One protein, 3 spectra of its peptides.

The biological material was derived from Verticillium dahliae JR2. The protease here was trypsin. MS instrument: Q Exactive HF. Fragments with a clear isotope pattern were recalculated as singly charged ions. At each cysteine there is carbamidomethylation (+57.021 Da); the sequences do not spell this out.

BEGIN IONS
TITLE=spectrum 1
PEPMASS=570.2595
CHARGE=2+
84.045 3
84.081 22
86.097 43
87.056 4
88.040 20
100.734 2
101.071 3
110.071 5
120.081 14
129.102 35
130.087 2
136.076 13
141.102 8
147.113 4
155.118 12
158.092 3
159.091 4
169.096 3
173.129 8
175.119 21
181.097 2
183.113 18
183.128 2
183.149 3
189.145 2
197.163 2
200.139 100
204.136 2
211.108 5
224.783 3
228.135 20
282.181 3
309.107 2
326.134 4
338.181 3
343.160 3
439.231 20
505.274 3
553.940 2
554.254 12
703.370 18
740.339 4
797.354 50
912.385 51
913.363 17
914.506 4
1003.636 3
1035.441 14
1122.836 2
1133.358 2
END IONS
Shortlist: {"NLDGWDTYR": "99%"}
Peak labels: 200.139 a2, 912.385 y7, 797.354 y6, 86.097 imm. L/I, 175.119 y1, 228.135 b2, 439.231 y3, 88.040 imm. D, 136.076 imm. Y, 554.254 y4, 211.108 b2-NH3, 87.056 a1, 326.134 b3-NH3, 159.091 imm. W, 740.339 y5, 158.092 y1-NH3, 343.160 b3, 338.181 y2

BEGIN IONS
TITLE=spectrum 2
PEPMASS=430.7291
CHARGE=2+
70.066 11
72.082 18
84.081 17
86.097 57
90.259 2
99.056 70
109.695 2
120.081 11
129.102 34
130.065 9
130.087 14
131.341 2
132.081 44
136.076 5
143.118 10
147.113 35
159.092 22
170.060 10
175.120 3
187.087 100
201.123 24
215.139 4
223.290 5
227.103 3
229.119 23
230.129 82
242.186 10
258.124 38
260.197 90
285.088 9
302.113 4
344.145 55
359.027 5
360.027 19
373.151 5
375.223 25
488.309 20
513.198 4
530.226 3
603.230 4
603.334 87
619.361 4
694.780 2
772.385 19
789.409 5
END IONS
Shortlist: {"AWDIDLK": "99%"}
Peak labels: 260.197 y2, 603.334 y5, 230.129 a2, 86.097 imm. L/I, 344.145 internal DID, 258.124 b2, 147.113 y1, 129.102 y1-H2O, 375.223 y3, 201.123 internal DI-CO, 229.119 internal DI, 159.092 imm. W, 488.309 y4, 772.385 y6-NH3, 84.081 imm. K-NH3, 130.087 y1-NH3, 242.186 y2-H2O, 373.151 b3, 789.409 y6, 302.113 internal WD, 530.226 internal WDID

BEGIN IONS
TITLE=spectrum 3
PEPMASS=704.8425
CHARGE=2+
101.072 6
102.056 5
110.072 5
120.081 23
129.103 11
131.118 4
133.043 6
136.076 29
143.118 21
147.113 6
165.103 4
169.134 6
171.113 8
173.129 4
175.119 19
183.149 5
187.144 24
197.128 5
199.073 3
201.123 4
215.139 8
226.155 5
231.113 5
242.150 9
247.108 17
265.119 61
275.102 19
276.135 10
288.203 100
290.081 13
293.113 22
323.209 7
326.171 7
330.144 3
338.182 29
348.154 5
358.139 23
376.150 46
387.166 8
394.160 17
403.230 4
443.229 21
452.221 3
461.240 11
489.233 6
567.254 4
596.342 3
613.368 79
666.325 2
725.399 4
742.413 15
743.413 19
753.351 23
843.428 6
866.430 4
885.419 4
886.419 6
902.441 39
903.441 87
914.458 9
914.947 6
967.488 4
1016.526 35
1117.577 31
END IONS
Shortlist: {"EYTICEPLDLR": "99%"}
Peak labels: 288.203 y2, 613.368 y5, 265.119 a2, 376.150 b3-H2O, 902.441 y7, 136.076 imm. Y, 187.144 internal TI-CO, 293.113 b2, 175.119 y1, 275.102 b2-H2O, 394.160 b3, 742.413 y6, 290.081 internal CE, 215.139 internal TI, 326.171 internal PLD, 489.233 b4-H2O, 133.043 imm. C(cam), 197.128 internal TI-H2O, 102.056 a1, 885.419 y7-NH3, 403.230 y3, 596.342 y5-NH3

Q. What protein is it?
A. galacturonan 1,4-alpha-galacturonidase (BJF96_g3779, A0A2J8CUH7).

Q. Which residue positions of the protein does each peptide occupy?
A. EYTICEPLDLR (81-91), NLDGWDTYR (219-227), AWDIDLK (400-406).

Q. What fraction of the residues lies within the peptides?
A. covered=27; length=435 residues; coverage=6%